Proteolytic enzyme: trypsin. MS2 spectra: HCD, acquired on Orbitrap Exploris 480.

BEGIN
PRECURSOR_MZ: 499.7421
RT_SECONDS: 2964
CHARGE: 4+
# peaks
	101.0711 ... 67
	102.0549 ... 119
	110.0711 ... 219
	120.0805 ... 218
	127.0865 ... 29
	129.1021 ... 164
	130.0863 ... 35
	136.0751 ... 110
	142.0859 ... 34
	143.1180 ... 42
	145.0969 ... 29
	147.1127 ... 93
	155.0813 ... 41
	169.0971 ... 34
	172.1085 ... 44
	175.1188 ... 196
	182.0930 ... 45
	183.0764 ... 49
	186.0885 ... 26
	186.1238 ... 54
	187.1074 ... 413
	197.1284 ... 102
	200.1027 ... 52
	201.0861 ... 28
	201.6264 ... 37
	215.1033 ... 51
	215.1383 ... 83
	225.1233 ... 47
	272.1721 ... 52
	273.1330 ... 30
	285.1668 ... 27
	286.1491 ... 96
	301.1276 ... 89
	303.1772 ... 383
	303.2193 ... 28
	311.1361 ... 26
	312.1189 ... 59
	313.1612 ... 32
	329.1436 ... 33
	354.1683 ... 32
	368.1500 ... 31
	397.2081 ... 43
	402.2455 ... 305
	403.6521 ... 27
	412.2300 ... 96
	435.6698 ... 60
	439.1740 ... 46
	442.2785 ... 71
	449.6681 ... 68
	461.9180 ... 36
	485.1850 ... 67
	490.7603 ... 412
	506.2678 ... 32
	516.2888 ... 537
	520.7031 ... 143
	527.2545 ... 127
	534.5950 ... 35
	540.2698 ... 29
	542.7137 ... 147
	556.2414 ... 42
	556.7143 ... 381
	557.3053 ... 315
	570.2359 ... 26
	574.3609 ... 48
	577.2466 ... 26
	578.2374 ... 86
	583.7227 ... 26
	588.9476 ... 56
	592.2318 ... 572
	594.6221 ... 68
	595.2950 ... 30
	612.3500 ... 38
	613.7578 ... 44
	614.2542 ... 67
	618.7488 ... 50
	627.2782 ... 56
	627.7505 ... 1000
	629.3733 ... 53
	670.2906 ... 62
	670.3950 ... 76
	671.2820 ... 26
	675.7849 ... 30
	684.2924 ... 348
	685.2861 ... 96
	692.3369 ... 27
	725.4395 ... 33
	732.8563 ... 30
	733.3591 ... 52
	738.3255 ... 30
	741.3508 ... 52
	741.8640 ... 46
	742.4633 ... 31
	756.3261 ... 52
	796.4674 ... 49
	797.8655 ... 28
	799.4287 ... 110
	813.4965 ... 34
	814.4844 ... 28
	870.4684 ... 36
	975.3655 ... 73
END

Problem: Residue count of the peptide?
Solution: A total of 17 residues.

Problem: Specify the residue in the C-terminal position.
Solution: R (arginine).

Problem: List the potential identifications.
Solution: DVYHC[+57.0215]NEGHAALINVQR (very high)

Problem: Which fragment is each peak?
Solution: 101.0711 [imm. Q]; 102.0549 [imm. E]; 110.0711 [imm. H]; 136.0751 [imm. Y]; 175.1188 [y1]; 187.1074 [a2]; 201.6264 [y3^2]; 215.1033 [b2]; 273.1330 [int YH-CO]; 285.1668 [y2-H2O]; 286.1491 [y2-NH3]; 301.1276 [int YH]; 303.1772 [y2]; 402.2455 [y3]; 516.2888 [y4]; 540.2698 [y14^3]; 556.7143 [b9^2]; 583.7227 [b10-NH3^2]; 592.2318 [b10^2]; 594.6221 [y15^3]; 612.3500 [y5-NH3]; 618.7488 [b11-H2O^2]; 627.7505 [b11^2]; 629.3733 [y5]; 675.7849 [b12-NH3^2]; 684.2924 [b12^2]; 732.8563 [y13-NH3^2]; 733.3591 [y13-NH3^2 M+1]; 742.4633 [y6]; 796.4674 [y7-NH3]; 813.4965 [y7]; 975.3655 [b8]